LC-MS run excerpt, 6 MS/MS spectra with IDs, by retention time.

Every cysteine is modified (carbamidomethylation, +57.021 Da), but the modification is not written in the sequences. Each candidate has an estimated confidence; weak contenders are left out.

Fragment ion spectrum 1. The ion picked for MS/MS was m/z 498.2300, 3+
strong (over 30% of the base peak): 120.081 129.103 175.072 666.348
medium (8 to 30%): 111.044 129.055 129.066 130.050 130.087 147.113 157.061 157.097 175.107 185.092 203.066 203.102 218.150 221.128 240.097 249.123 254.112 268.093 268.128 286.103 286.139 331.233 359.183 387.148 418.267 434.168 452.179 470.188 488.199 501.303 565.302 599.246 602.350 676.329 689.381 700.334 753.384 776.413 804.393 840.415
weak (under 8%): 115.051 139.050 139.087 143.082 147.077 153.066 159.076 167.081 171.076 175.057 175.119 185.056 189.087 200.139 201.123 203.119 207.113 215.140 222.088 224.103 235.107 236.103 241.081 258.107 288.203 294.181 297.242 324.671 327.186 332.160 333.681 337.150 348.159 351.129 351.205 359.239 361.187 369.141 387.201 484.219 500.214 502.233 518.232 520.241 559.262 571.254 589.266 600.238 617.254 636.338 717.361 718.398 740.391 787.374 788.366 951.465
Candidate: DSTTTFSSTM(ox)SLAK
Certainty: 0.90
PTMs: oxidation on M10
Intensity explained: 61%
Cleavages seen: 9 of 13
Order taken from the database: D1-S2, T3-F6
Fragment ions: 120.08 (imm. F); 129.10 (y1-H2O+); 130.09 (y1-NH3+); 147.11 (y1+); 171.08 (internal ST-H2O); 175.07 (a2+); 175.11 (internal TT-CO); 185.06 (b2-H2O+); 185.09 (internal TT-H2O); 189.09 (internal ST); 200.14 (y2-H2O+); 201.12 (y2-NH3+); 203.07 (b2+); 203.10 (internal TT); 207.11 (internal FS-CO); 218.15 (y2+); 221.13 (internal TF-CO); 235.11 (internal FS); 249.12 (internal TF); 286.10 (b3-H2O+); 324.67 (y6-H2O++); 331.23 (y3+); 333.68 (y6++); 348.16 (internal M(ox)SL); 387.15 (b4-H2O+); 418.27 (y4+); 488.20 (b5-H2O+); 501.30 (y5-CH4SO+); 565.30 (y5+); 602.35 (y6-CH4SO+); 666.35 (y6+); 689.38 (y7-CH4SO+); 753.38 (y7+); 776.41 (y8-CH4SO+); 840.42 (y8+)

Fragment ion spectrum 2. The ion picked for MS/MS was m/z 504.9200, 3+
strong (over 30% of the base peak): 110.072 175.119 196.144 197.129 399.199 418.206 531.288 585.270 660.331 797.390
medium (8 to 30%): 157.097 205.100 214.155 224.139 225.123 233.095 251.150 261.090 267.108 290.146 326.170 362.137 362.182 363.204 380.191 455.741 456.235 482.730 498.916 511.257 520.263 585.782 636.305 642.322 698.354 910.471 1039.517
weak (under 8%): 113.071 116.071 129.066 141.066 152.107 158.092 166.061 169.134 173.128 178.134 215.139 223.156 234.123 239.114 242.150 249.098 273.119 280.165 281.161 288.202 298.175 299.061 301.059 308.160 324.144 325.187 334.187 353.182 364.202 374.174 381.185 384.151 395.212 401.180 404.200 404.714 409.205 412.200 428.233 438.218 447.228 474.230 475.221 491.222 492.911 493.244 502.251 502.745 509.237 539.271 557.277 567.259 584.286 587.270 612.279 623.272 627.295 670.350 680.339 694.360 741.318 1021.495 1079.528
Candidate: QLTMELHELQDR
Certainty: 0.99
PTMs: none
Intensity explained: 78%
Cleavages seen: 10 of 11
Order taken from the database: Q1-L2
Fragment ions: 110.07 (imm. H); 158.09 (y1-NH3+); 175.12 (y1+); 197.13 (internal LT-H2O); 205.10 (internal TM-CO); 214.16 (a2+); 215.14 (internal LT); 223.16 (internal LH-CO); 224.14 (b2-H2O+); 225.12 (b2-NH3+); 233.10 (internal TM); 239.11 (internal HE-CO); 242.15 (b2+); 249.10 (internal HE-H2O); 251.15 (internal LH); 261.09 (internal ME); 267.11 (internal HE); 273.12 (y2-NH3+); 290.15 (y2+); 325.19 (b3-H2O+); 326.17 (b3-NH3+); 362.14 (internal TME); 362.18 (internal ELH-H2O); 374.17 (internal MEL); 380.19 (internal ELH); 399.20 (y6++); 401.18 (y3-NH3+); 418.21 (y3+); 447.23 (y7-NH3++); 455.74 (y7++); 475.22 (internal LTME); 482.73 (b8-H2O++); 498.92 (precursor-H2O+++); 509.24 (internal ELHE); 511.26 (y8-H2O++); 520.26 (y8++); 531.29 (y4+); 539.27 (b9-H2O++); 585.27 (b5-H2O+); 585.78 (y9++); 627.30 (y10-H2O++); 636.31 (y10++); 642.32 (y5-H2O+); 660.33 (y5+); 698.35 (b6-H2O+); 797.39 (y6+); 910.47 (y7+); 1039.52 (y8+)

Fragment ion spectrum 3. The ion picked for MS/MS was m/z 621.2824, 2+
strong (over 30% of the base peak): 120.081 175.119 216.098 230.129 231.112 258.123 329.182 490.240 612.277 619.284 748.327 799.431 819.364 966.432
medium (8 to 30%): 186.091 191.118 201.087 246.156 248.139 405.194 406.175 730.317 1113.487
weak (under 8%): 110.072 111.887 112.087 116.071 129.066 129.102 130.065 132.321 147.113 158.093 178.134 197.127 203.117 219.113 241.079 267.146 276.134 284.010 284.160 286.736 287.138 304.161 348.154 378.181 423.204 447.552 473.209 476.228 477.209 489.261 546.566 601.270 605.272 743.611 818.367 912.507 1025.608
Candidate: QFFAEEWQ(deam)R
Certainty: 0.99
PTMs: deamidation on Q8
Intensity explained: 63%
Cleavages seen: 7 of 8
Order taken from the database: Q1-F2
Fragment ions: 112.09 (imm. R-NH3); 120.08 (imm. F); 158.09 (y1-NH3+); 175.12 (y1+); 191.12 (internal FA-CO); 201.09 (internal AE); 219.11 (internal FA); 248.14 (a2+); 258.12 (b2-H2O+); 276.13 (b2+); 287.14 (y2-NH3+); 304.16 (y2+); 348.15 (internal FAE); 405.19 (b3-H2O+); 406.18 (b3-NH3+); 423.20 (b3+); 476.23 (b4-H2O+); 477.21 (b4-NH3+); 490.24 (y3+); 601.27 (y4-H2O+); 605.27 (b5-H2O+); 612.28 (precursor-H2O++); 619.28 (y4+); 730.32 (y5-H2O+); 748.33 (y5+); 819.36 (y6+); 966.43 (y7+)

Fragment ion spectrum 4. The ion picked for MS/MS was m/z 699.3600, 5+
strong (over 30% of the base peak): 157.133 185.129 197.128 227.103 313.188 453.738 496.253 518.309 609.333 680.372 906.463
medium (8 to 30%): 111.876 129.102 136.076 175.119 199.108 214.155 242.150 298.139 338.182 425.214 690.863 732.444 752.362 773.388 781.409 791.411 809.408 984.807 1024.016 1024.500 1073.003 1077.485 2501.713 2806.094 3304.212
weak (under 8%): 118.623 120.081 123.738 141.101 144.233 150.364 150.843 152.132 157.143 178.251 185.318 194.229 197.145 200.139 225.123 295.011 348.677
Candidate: AIQINPAFADAHSNLASIHKDSGNIPEAIASYR at M+1
Certainty: 0.90
PTMs: none
Intensity explained: 72%
Cleavages seen: 10 of 32
Order taken from the database: A1-I2, I4-I25
Fragment ions: 120.08 (imm. F); 136.08 (imm. Y); 157.13 (a2+); 175.12 (y1+); 185.13 (b2+); 199.11 (internal PE-CO); 214.16 (internal IQ-CO); 227.10 (internal PE); 242.15 (internal IQ); 298.14 (internal PEA); 313.19 (b3+); 338.18 (y2+); 425.21 (y3+); 453.74 (y8++); 496.25 (y4+); 609.33 (y5+); 680.37 (y6+); 752.36 (y14-NH3++); 773.39 (b15-H2O++); 791.41 (y7-H2O+); 809.41 (y7+); 906.46 (y8+); 1024.50 (b10-NH3+)

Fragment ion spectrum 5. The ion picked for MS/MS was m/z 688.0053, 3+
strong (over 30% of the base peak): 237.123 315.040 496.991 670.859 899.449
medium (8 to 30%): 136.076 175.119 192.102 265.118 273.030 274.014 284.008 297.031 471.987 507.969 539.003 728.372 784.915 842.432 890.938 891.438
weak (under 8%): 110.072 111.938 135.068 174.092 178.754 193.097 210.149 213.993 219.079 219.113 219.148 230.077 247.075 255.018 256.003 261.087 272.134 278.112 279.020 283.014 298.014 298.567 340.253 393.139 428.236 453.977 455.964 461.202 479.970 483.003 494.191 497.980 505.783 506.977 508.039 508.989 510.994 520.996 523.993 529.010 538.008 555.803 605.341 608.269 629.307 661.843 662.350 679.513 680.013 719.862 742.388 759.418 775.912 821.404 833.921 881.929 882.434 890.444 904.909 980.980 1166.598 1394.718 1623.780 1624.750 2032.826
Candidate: TYNDIDMVTHLLAERDR
Certainty: 0.99
PTMs: none
Intensity explained: 52%
Cleavages seen: 10 of 16
Order taken from the database: T9-L11, L12-D16
Fragment ions: 110.07 (imm. H); 136.08 (imm. Y); 175.12 (y1+); 219.08 (internal DM-CO); 230.08 (internal ND); 237.12 (a2+); 247.08 (internal DM); 265.12 (b2+); 272.13 (y2-H2O+); 278.11 (internal YN); 393.14 (internal YND); 428.24 (y3-H2O+); 494.19 (b4+); 555.80 (y9++); 605.34 (y10++); 662.35 (y11-NH3++); 670.86 (y11++); 719.86 (y12-NH3++); 728.37 (y12++); 742.39 (y6-NH3+); 759.42 (y6+); 775.91 (y13-H2O++); 784.92 (y13++); 833.92 (y14-NH3++); 842.43 (y14++); 890.44 (y15-H2O++); 890.94 (y15-NH3++); 891.44 (y15-NH3++ iso1); 899.45 (y15++); 980.98 (y16++)

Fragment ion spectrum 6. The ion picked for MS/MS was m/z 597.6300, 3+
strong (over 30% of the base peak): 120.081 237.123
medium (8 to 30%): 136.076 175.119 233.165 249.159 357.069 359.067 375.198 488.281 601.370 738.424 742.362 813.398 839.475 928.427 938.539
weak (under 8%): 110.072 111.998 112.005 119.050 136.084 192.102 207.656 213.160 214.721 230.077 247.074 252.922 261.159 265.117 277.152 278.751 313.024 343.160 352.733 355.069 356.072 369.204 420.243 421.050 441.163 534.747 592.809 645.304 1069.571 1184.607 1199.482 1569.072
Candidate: TYNDIDMVTHLLAER
Certainty: 0.99
PTMs: none
Intensity explained: 55%
Cleavages seen: 10 of 14
Order taken from the database: T1-Y2, N3-I5, A13-E14
Fragment ions: 110.07 (imm. H); 136.08 (imm. Y); 175.12 (y1+); 230.08 (internal ND); 237.12 (a2+); 247.07 (internal DM); 265.12 (b2+); 343.16 (internal NDI); 375.20 (y3+); 420.24 (y7++); 488.28 (y4+); 592.81 (y10++); 601.37 (y5+); 738.42 (y6+); 839.48 (y7+); 938.54 (y8+); 1069.57 (y9+); 1184.61 (y10+)

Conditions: The sample was taken from Homo sapiens. The peptides result from digestion with trypsin. Ions fragmented via HCD.